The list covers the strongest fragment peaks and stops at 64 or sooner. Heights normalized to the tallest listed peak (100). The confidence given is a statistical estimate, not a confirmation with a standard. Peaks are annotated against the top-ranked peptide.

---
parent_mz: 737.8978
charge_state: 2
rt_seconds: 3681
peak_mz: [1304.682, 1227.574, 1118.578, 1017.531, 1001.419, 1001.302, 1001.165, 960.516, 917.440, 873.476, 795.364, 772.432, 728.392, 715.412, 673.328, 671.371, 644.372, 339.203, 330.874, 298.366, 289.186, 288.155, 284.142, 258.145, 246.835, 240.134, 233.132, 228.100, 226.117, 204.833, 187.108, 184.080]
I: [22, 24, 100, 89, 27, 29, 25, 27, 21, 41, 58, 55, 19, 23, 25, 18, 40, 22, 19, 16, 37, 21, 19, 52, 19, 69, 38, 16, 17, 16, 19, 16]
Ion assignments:
187.108 → int. VS
240.134 → b3-H2O
258.145 → b3
288.155 → int. SVT
289.186 → y3
339.203 → b4-H2O
644.372 → y7
715.412 → y8
772.432 → y9
873.476 → y10
960.516 → y11
1017.531 → y12
1118.578 → y13
1304.682 → y15
Top candidate: AVSVTGSTGAGQAVAAK - confident, 99%
PTMs: none | Elemental formula: C61H107N19O23 | Calculated monoisotopic mass: 1473.7787 Da | Mass error: +1.6 ppm | Precursor neutral mass: 1473.781 Da | Residues whose order the peaks leave open: A1-V2, G11-V14, A15-K17

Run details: Sample organism: Chlorobaculum tepidum TLS. Conditions of this sample: material: whole cell lysate; time: 20 hours post incubation. The digestion used trypsin. Method used for fragmentation: HCD.